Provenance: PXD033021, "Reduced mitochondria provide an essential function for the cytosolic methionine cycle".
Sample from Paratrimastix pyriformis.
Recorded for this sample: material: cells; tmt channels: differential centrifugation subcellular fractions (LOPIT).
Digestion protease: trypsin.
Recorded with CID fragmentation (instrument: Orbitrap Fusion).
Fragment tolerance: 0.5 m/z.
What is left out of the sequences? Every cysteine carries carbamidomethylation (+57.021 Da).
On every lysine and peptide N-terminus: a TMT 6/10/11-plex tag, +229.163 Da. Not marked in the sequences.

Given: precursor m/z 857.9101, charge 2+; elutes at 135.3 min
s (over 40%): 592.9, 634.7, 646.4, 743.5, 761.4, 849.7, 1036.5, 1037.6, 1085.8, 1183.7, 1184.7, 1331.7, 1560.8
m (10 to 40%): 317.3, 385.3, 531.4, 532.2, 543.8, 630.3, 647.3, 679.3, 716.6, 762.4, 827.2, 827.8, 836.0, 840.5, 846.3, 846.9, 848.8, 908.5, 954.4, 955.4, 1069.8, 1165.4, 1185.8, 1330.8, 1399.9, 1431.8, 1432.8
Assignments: y3 +TQH (385.3) | y4 +F (532.2) | y5 +F (679.3) | y7 +FQ (954.4) | y8 +D (1069.8) | y9 +D (1184.7) | y9 2+ (592.9) | b3 +MVA (531.4) | b4 +D (646.4) | b5 +D (761.4) | b6 +F (908.5) | b7 +Q (1036.5) | b8 +F (1183.7) | b9 +F (1330.8) | b10 +T (1431.8) | b5-H2O (743.5) | b8-H2O (1165.4) | precursor-H2O 2+ (848.8) | b4 M+1 (647.3) | b5 M+1 (762.4) | y9 M+1 (1185.8)
Candidates, best first:
  MVADDFQFFTQH, probability 0.99
Matched intensity: 49%
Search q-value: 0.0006
Organism: Paratrimastix pyriformis
Precursor neutral mass: 1713.806 Da
Cleavage: one end was not made by the enzyme
Order not shown by the fragments: M1-A3, Q11-H12